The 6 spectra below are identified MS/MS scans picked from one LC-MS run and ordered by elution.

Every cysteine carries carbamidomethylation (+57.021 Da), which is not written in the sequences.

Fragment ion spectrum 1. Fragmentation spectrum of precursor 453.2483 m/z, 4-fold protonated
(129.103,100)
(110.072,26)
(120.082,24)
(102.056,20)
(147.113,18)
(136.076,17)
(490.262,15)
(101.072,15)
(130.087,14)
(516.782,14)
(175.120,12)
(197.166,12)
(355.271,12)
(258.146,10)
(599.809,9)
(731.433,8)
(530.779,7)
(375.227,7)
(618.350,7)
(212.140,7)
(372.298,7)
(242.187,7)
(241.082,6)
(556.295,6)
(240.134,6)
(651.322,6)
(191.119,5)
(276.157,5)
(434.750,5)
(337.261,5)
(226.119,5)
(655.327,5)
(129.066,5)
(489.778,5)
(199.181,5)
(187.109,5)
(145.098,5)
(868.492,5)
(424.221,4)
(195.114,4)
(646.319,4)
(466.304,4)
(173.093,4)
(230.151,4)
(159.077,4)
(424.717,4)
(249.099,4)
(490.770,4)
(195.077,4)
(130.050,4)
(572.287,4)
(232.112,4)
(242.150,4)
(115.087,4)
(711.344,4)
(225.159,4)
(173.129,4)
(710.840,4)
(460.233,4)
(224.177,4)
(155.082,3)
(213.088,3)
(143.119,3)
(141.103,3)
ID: KLIQESDQHLKDVEK (0.99)
What each peak is:
(129.103,100) y1-H2O
(110.072,26) imm H
(120.082,24) ?
(102.056,20) imm E
(147.113,18) y1
(136.076,17) ?
(490.262,15) y8-NH3^2
(101.072,15) imm Q
(130.087,14) y1-NH3
(516.782,14) ?
(175.120,12) ?
(197.166,12) ?
(355.271,12) b3
(258.146,10) y2-H2O
(599.809,9) y10^2
(731.433,8) y6
(530.779,7) ?
(375.227,7) y3
(618.350,7) y5
(212.140,7) ?
(372.298,7) ?
(242.187,7) b2
(241.082,6) ?
(556.295,6) y9^2
(240.134,6) ?
(651.322,6) ?
(191.119,5) ?
(276.157,5) y2
(434.750,5) y7^2
(337.261,5) b3-H2O
(226.119,5) ?
(655.327,5) y11-H2O^2
(129.066,5) ?
(489.778,5) y8-H2O^2
(199.181,5) ?
(187.109,5) ?
(145.098,5) ?
(868.492,5) y7
(424.221,4) ?
(195.114,4) ?
(646.319,4) ?
(466.304,4) b4-NH3
(173.093,4) ?
(230.151,4) ?
(159.077,4) ?
(424.717,4) ?
(249.099,4) ?
(490.770,4) ?
(195.077,4) ?
(130.050,4) ?
(572.287,4) ?
(232.112,4) ?
(242.150,4) ?
(115.087,4) ?
(711.344,4) ?
(225.159,4) b2-NH3
(173.129,4) ?
(710.840,4) ?
(460.233,4) ?
(224.177,4) b2-H2O
(155.082,3) ?
(213.088,3) ?
(143.119,3) ?
(141.103,3) ?

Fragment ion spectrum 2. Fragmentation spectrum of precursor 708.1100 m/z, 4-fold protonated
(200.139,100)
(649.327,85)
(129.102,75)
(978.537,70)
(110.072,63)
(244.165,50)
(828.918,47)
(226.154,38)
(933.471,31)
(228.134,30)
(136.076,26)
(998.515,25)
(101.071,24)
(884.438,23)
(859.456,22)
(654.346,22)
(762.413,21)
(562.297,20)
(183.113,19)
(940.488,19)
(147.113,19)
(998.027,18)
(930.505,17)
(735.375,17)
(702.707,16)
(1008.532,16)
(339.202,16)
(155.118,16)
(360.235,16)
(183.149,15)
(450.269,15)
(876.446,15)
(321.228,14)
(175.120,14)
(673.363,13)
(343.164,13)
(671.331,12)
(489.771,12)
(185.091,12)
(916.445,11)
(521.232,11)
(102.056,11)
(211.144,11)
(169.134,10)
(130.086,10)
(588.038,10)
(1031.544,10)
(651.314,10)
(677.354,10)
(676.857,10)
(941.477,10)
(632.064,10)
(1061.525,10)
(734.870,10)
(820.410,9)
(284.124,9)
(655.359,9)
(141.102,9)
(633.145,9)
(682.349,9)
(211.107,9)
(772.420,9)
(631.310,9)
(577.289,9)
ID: NIDPVKNKEINSDQATQGNISSDRGK at M+1 (0.90)
What each peak is:
(200.139,100) a2
(649.327,85) y6
(129.102,75) y1-H2O
(978.537,70) ?
(110.072,63) ?
(244.165,50) ?
(828.918,47) ?
(226.154,38) ?
(933.471,31) y9
(228.134,30) b2
(136.076,26) ?
(998.515,25) ?
(101.071,24) imm Q
(884.438,23) b16^2
(859.456,22) ?
(654.346,22) ?
(762.413,21) y7
(562.297,20) y5
(183.113,19) ?
(940.488,19) ?
(147.113,19) y1
(998.027,18) ?
(930.505,17) ?
(735.375,17) ?
(702.707,16) ?
(1008.532,16) ?
(339.202,16) ?
(155.118,16) ?
(360.235,16) y3
(183.149,15) ?
(450.269,15) ?
(876.446,15) y8
(321.228,14) ?
(175.120,14) ?
(673.363,13) ?
(343.164,13) b3
(671.331,12) ?
(489.771,12) ?
(185.091,12) ?
(916.445,11) y9-NH3
(521.232,11) ?
(102.056,11) imm E
(211.144,11) ?
(169.134,10) ?
(130.086,10) y1-NH3
(588.038,10) ?
(1031.544,10) ?
(651.314,10) ?
(677.354,10) b12^2 iso1
(676.857,10) b12^2
(941.477,10) ?
(632.064,10) ?
(1061.525,10) y10
(734.870,10) ?
(820.410,9) ?
(284.124,9) ?
(655.359,9) ?
(141.102,9) ?
(633.145,9) ?
(682.349,9) ?
(211.107,9) b2-NH3
(772.420,9) ?
(631.310,9) y6-H2O
(577.289,9) ?

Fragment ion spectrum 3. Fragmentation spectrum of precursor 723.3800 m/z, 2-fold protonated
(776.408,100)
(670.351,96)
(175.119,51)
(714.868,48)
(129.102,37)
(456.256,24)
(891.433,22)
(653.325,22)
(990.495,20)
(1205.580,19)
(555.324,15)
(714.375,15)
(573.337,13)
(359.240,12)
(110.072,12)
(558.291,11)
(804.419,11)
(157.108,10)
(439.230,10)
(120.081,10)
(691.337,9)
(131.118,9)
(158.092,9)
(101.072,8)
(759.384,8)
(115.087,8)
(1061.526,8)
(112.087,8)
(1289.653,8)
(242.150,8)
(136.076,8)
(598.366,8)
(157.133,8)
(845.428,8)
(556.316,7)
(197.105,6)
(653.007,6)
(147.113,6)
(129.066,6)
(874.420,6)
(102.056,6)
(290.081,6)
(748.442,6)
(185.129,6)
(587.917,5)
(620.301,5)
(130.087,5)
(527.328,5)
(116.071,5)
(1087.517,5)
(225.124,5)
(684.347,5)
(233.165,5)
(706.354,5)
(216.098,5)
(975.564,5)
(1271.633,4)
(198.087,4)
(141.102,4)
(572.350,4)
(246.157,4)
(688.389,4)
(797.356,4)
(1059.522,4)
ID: RGLEVN[Deamidated]KCEIAR (0.99)
What each peak is:
(776.408,100) y6
(670.351,96) b6
(175.119,51) y1
(714.868,48) precursor-NH3^2
(129.102,37) ?
(456.256,24) b4
(891.433,22) y7
(653.325,22) b6-NH3
(990.495,20) y8
(1205.580,19) ?
(555.324,15) b5
(714.375,15) precursor-H2O^2
(573.337,13) ?
(359.240,12) y3
(110.072,12) ?
(558.291,11) ?
(804.419,11) ?
(157.108,10) y1-H2O
(439.230,10) b4-NH3
(120.081,10) ?
(691.337,9) ?
(131.118,9) ?
(158.092,9) y1-NH3
(101.072,8) ?
(759.384,8) y6-NH3
(115.087,8) ?
(1061.526,8) ?
(112.087,8) imm R-NH3
(1289.653,8) y11
(242.150,8) ?
(136.076,8) ?
(598.366,8) ?
(157.133,8) internal-IA-CO
(845.428,8) ?
(556.316,7) ?
(197.105,6) b2-NH3
(653.007,6) ?
(147.113,6) ?
(129.066,6) ?
(874.420,6) ?
(102.056,6) imm E
(290.081,6) internal-CE
(748.442,6) ?
(185.129,6) internal-IA
(587.917,5) ?
(620.301,5) ?
(130.087,5) ?
(527.328,5) a5
(116.071,5) ?
(1087.517,5) b9
(225.124,5) ?
(684.347,5) ?
(233.165,5) ?
(706.354,5) ?
(216.098,5) ?
(975.564,5) ?
(1271.633,4) b11
(198.087,4) ?
(141.102,4) ?
(572.350,4) ?
(246.157,4) y2
(688.389,4) ?
(797.356,4) ?
(1059.522,4) a9

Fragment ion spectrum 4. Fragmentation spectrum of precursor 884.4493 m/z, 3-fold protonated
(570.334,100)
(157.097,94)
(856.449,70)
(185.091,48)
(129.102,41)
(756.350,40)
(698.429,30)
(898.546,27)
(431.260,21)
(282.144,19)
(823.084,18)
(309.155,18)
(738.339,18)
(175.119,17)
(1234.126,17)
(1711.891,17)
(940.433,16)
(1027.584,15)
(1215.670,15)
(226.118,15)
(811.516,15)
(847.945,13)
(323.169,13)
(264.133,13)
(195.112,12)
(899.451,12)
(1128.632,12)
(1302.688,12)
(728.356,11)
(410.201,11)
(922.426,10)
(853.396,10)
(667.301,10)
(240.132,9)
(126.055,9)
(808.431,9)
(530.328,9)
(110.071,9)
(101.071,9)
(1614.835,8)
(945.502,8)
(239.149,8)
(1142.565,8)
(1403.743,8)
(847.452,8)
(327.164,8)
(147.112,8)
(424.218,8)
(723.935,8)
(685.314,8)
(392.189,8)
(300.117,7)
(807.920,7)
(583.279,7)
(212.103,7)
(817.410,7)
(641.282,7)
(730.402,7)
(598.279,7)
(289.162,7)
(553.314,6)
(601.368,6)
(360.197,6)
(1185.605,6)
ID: SPPPQTSSSAPPNTSSTESLKPLANR (0.98)
What each peak is:
(570.334,100) y5
(157.097,94) a2
(856.449,70) y16^2
(185.091,48) b2
(129.102,41) ?
(756.350,40) ?
(698.429,30) y6
(898.546,27) y8
(431.260,21) ?
(282.144,19) b3
(823.084,18) y24^3
(309.155,18) internal-PPN
(738.339,18) ?
(175.119,17) y1
(1234.126,17) y24^2
(1711.891,17) y16
(940.433,16) b10
(1027.584,15) y9
(1215.670,15) y11
(226.118,15) internal-PQ
(811.516,15) y7
(847.945,13) y16-NH3^2
(323.169,13) internal-PPQ
(264.133,13) b3-H2O
(195.112,12) internal-PP
(899.451,12) ?
(1128.632,12) y10
(1302.688,12) y12
(728.356,11) ?
(410.201,11) internal-PPNT
(922.426,10) b10-H2O
(853.396,10) ?
(667.301,10) ?
(240.132,9) ?
(126.055,9) ?
(808.431,9) ?
(530.328,9) ?
(110.071,9) ?
(101.071,9) imm Q
(1614.835,8) y15
(945.502,8) ?
(239.149,8) ?
(1142.565,8) ?
(1403.743,8) y13
(847.452,8) y16-H2O^2
(327.164,8) internal-PQT
(147.112,8) ?
(424.218,8) internal-PPQT
(723.935,8) ?
(685.314,8) ?
(392.189,8) ?
(300.117,7) ?
(807.920,7) y15^2
(583.279,7) ?
(212.103,7) internal-PN
(817.410,7) ?
(641.282,7) ?
(730.402,7) ?
(598.279,7) internal-PPQTSS
(289.162,7) y2
(553.314,6) y5-NH3
(601.368,6) ?
(360.197,6) y3
(1185.605,6) y23^2

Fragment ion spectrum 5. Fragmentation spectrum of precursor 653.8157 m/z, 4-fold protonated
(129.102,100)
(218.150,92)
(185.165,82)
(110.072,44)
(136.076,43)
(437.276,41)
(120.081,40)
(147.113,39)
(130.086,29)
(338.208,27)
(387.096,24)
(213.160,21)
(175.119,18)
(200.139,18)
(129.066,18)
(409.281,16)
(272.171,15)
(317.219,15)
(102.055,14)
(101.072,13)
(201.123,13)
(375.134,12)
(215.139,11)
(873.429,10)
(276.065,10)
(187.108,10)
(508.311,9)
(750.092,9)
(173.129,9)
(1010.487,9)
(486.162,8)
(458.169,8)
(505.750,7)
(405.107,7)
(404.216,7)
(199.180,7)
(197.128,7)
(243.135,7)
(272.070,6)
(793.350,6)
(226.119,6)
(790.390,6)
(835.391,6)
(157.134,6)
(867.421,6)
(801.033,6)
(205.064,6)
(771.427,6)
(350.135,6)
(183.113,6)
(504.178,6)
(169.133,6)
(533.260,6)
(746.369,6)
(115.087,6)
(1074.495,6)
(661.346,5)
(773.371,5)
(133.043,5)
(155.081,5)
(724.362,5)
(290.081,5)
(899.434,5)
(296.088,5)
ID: VIECDVVKDYAFVHM[Oxidation]EKEADAK (0.90)
What each peak is:
(129.102,100) y1-H2O
(218.150,92) y2
(185.165,82) a2
(110.072,44) imm H
(136.076,43) imm Y
(437.276,41) ?
(120.081,40) imm F
(147.113,39) y1
(130.086,29) y1-NH3
(338.208,27) ?
(387.096,24) internal-ECD-H2O
(213.160,21) b2
(175.119,18) ?
(200.139,18) y2-H2O
(129.066,18) ?
(409.281,16) ?
(272.171,15) ?
(317.219,15) ?
(102.055,14) imm E
(101.072,13) ?
(201.123,13) y2-NH3
(375.134,12) internal-CDV
(215.139,11) internal-IE-CO
(873.429,10) y8-CH4SO
(276.065,10) internal-CD
(187.108,10) ?
(508.311,9) ?
(750.092,9) ?
(173.129,9) ?
(1010.487,9) y9-CH4SO
(486.162,8) ?
(458.169,8) ?
(505.750,7) ?
(405.107,7) internal-ECD
(404.216,7) y4
(199.180,7) ?
(197.128,7) ?
(243.135,7) internal-IE
(272.070,6) internal-EC-H2O
(793.350,6) ?
(226.119,6) ?
(790.390,6) y7
(835.391,6) y14^2
(157.134,6) ?
(867.421,6) ?
(801.033,6) ?
(205.064,6) ?
(771.427,6) ?
(350.135,6) internal-DYA
(183.113,6) ?
(504.178,6) internal-ECDV
(169.133,6) ?
(533.260,6) y5
(746.369,6) ?
(115.087,6) ?
(1074.495,6) y9
(661.346,5) y6
(773.371,5) y7-NH3
(133.043,5) imm C(cam)
(155.081,5) ?
(724.362,5) ?
(290.081,5) internal-EC
(899.434,5) y15^2
(296.088,5) ?

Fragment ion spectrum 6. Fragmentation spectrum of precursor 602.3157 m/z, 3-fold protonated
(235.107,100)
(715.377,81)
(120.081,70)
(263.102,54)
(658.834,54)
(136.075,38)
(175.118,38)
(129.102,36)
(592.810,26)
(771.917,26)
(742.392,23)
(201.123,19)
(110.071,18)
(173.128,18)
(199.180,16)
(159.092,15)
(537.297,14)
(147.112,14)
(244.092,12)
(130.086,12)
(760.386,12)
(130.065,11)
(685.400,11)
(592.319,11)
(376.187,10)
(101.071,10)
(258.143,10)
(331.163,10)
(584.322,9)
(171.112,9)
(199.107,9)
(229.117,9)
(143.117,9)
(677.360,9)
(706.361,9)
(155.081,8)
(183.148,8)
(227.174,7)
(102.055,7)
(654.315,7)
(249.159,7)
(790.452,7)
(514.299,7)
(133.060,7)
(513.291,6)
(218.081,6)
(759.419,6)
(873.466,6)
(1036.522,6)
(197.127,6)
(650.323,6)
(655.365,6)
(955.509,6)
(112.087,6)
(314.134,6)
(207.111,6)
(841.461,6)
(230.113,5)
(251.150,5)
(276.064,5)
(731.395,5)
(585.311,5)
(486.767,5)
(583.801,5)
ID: N[Deamidated]FILDQTNVSAAAQRR (0.90)
What each peak is:
(235.107,100) a2
(715.377,81) y13^2
(120.081,70) imm F
(263.102,54) b2
(658.834,54) y12^2
(136.075,38) ?
(175.118,38) y1
(129.102,36) ?
(592.810,26) y11-NH3^2
(771.917,26) y14^2
(742.392,23) y7-NH3
(201.123,19) internal-LD-CO
(110.071,18) ?
(173.128,18) ?
(199.180,16) internal-IL-CO
(159.092,15) ?
(537.297,14) y10^2
(147.112,14) ?
(244.092,12) internal-DQ
(130.086,12) ?
(760.386,12) ?
(130.065,11) ?
(685.400,11) ?
(592.319,11) y11-H2O^2
(376.187,10) b3
(101.071,10) imm Q
(258.143,10) internal-VSA
(331.163,10) ?
(584.322,9) y5-NH3
(171.112,9) ?
(199.107,9) ?
(229.117,9) internal-LD
(143.117,9) ?
(677.360,9) ?
(706.361,9) ?
(155.081,8) ?
(183.148,8) ?
(227.174,7) internal-IL
(102.055,7) ?
(654.315,7) ?
(249.159,7) ?
(790.452,7) ?
(514.299,7) ?
(133.060,7) ?
(513.291,6) y4-NH3
(218.081,6) ?
(759.419,6) y7
(873.466,6) ?
(1036.522,6) ?
(197.127,6) ?
(650.323,6) y12-NH3^2
(655.365,6) y6-NH3
(955.509,6) y9-NH3
(112.087,6) imm R-NH3
(314.134,6) ?
(207.111,6) ?
(841.461,6) y8-NH3
(230.113,5) internal-QT
(251.150,5) ?
(276.064,5) ?
(731.395,5) ?
(585.311,5) ?
(486.767,5) y9^2
(583.801,5) ?

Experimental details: Organism(s): Homo sapiens. Sample conditions: material: peripheral blood mononuclear cells; treatment: inflammatory stimulation plus dexamethasone; extract: nuclear proteins; method: Q Exactive LC-MS/MS. Protease: trypsin. MS2 fragmentation method: HCD.